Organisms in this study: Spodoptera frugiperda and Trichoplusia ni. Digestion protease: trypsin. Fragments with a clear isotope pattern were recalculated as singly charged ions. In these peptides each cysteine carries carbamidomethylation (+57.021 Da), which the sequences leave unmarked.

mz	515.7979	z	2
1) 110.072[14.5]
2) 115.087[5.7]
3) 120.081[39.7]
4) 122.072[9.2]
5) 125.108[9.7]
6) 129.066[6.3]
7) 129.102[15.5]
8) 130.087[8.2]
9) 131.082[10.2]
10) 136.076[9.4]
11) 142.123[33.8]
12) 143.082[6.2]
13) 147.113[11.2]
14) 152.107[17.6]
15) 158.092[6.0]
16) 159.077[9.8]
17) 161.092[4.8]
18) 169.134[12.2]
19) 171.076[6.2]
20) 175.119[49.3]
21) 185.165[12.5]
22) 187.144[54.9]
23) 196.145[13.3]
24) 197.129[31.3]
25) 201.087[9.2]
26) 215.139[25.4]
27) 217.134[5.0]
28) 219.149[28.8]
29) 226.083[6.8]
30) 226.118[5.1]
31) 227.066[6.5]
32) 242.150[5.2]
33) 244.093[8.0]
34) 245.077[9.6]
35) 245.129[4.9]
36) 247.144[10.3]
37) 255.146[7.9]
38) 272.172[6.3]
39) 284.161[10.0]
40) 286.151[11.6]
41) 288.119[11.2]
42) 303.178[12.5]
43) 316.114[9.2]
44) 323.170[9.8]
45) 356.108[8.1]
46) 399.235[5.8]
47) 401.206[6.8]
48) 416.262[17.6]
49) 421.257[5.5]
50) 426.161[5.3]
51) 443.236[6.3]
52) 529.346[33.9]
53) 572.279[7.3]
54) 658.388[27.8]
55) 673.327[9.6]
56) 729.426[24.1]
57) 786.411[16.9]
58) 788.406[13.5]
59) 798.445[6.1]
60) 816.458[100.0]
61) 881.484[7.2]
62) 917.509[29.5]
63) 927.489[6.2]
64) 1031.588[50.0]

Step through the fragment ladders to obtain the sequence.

Precursor at m/z 515.7979 and 2+, hence neutral mass 1029.581 Da.

In the y series, reading runs from the C-terminus and begins at water plus a proton (19.018):
y1 175.119: +156.101 = R
y2 303.178: +128.059 = Q
y3 416.262: +113.084 = L/I
y4 529.346: +113.084 = L/I
y5 658.388: +129.042 = E
y6 729.426: +71.038 = A
y7 816.458: +87.032 = S
y8 917.509: +101.051 = T
MH+ - last y ion: 113.08 = L/I

Answer: the peptide is LTSAELLQR, with calculated mass 1029.582 Da. The steps do not tell L from I, so the letters chosen there are not shown by the ladders.

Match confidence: 99%
Explained peaks:
int. SA-CO: 131.082
y1-NH3: 158.092
int. SA: 159.077
y1: 175.119
a2: 187.144
b2-H2O: 197.129
int. AE: 201.087
b2: 215.139
int. LQ: 242.150
b3-H2O: 284.161
y2-NH3: 286.151
int. SAE: 288.119
y2: 303.178
y3-NH3: 399.235
int. SAEL: 401.206
y3: 416.262
y4: 529.346
y5: 658.388
y6: 729.426
y7-H2O: 798.445
y7: 816.458
y8: 917.509